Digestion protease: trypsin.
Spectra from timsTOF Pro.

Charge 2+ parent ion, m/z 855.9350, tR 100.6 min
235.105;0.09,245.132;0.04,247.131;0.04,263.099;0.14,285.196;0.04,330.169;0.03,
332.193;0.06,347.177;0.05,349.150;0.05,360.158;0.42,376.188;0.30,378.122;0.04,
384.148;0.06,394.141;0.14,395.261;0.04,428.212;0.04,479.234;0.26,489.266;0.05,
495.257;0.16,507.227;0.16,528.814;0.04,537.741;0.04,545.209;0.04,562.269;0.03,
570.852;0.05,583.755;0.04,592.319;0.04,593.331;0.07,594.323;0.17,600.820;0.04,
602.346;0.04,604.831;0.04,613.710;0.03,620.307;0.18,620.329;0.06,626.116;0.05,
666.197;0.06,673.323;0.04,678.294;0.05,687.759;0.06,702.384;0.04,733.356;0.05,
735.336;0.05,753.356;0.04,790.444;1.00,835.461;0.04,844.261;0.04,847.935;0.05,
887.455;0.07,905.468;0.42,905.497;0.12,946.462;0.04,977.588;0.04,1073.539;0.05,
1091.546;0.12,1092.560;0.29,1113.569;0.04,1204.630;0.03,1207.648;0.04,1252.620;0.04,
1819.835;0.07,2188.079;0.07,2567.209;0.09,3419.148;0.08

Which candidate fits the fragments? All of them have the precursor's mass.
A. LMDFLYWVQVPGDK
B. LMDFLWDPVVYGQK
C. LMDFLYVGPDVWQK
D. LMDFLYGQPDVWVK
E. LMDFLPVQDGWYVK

Answer: B

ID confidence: high
Labelled peaks: 245.132 = b2; 332.193 = y3; 349.150 = internal-YGQ; 360.158 = b3; 376.188 = internal-DFL; 394.141 = internal-MDF; 479.234 = a4; 495.257 = y4; 507.227 = b4; 562.269 = internal-DFLW; 592.319 = a5; 594.323 = y5; 620.307 = b5; 790.444 = y7; 887.455 = y8-H2O; 905.468 = y8; 1073.539 = y9-H2O; 1091.546 = y9; 1204.630 = y10